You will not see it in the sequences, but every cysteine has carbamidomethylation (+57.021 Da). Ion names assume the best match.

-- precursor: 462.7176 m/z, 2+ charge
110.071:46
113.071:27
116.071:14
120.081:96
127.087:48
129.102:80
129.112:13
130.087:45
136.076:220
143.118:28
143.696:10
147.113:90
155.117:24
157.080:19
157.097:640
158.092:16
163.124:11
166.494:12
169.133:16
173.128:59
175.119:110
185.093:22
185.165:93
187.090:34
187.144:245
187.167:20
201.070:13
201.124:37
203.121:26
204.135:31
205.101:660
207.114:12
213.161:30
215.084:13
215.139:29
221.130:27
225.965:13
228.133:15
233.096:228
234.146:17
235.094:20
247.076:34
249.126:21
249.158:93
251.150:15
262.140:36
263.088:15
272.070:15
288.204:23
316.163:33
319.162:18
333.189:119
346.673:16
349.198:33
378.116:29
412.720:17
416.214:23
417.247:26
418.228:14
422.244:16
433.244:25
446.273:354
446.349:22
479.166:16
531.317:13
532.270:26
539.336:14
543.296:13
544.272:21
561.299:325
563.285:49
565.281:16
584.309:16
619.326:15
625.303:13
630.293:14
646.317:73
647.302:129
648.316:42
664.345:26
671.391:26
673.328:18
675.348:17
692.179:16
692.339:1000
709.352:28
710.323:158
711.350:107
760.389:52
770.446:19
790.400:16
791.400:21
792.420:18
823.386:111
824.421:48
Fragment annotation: y1+ +R (175.119) | y3+ +GT (333.189) | y4+ +I (446.273) | y5+ +D (561.299) | y6+ +M (692.339) | y6++ (346.673) | y7+ +M (823.386) | b2+ +TM (233.096) | b4+ +MD (479.166) | y1-NH3+ (158.092) | y3-NH3+ (316.163) | y5-NH3+ (544.272) | b2-H2O+ (215.084) | a2+ (205.101) | int(MM-CO) (235.094) | int(MD) (247.076) | int(MM) (263.088) | int(MMD) (378.116) | imm. R (129.112)
Peptide candidates: {"TMMDIGTR": 0.99}
Modified residues: none
Molecular formula: C36H65N11O13S2
Monoisotopic mass: 923.4205 Da
Precursor mass error: +0.2 ppm
Matched intensity: 47%
Backbone bonds with an ion: 6 of 7
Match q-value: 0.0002
Neutral mass: 923.421 Da
Order not shown by the fragments: G6-T7

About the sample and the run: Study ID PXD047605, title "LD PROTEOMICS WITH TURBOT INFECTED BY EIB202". The sample material stems from Scophthalmus maximus. The sample: material: liver lipid droplets; time: 48 hours post-injection; treatment: PBS injection (control). Protein cleavage by trypsin. Instrument: Q Exactive HF (fragmentation by HCD).